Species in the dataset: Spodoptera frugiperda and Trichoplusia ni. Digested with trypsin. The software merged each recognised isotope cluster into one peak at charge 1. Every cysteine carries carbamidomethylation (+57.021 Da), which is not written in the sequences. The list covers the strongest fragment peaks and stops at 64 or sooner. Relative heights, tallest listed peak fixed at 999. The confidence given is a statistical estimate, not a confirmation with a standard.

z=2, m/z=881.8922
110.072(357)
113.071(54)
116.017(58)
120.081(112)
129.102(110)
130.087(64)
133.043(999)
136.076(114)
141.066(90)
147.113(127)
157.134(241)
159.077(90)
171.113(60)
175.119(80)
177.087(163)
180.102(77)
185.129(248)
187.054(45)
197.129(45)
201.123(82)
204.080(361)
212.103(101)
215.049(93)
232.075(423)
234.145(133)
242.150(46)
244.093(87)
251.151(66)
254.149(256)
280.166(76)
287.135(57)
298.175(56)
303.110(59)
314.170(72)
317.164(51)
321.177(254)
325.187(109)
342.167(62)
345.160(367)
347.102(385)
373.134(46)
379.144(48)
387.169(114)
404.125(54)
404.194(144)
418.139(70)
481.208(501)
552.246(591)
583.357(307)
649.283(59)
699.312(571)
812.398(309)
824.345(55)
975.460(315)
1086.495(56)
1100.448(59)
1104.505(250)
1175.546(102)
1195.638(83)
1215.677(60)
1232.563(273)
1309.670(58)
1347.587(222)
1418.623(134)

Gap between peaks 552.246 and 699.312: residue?
The gap equals 147.066 and corresponds to phenylalanine (F), which has a residue mass of 147.068.

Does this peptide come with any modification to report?
Nope.

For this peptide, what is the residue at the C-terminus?
That is lysine (K).

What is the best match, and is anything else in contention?
LACADGAEYLFACSSK (0.99)

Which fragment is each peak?
- imm(F), 120.081
- y_1-H2O, 129.102
- y_1-NH3, 130.087
- imm(C(cam)), 133.043
- imm(Y), 136.076
- y_1, 147.113
- a_2, 157.134
- b_2, 185.129
- internal AC-CO, 204.080
- internal AC, 232.075
- y_2, 234.145
- internal ADG, 244.093
- internal ACA, 303.110
- a_3, 317.164
- y_3, 321.177
- b_3, 345.160
- internal CAD, 347.102
- internal DGAE, 373.134
- internal FAC, 379.144
- internal CADG, 404.125
- internal ACAD, 418.139
- y_4, 481.208
- y_5, 552.246
- y_6, 699.312
- y_7, 812.398
- y_8, 975.460
- y_9-H2O, 1086.495
- y_9, 1104.505
- y_10, 1175.546
- y_11, 1232.563
- y_12, 1347.587
- y_13, 1418.623

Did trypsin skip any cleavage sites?
Zero.

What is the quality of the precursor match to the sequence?
Compared with the calculated m/z (881.8924), the error amounts to -0.2 ppm.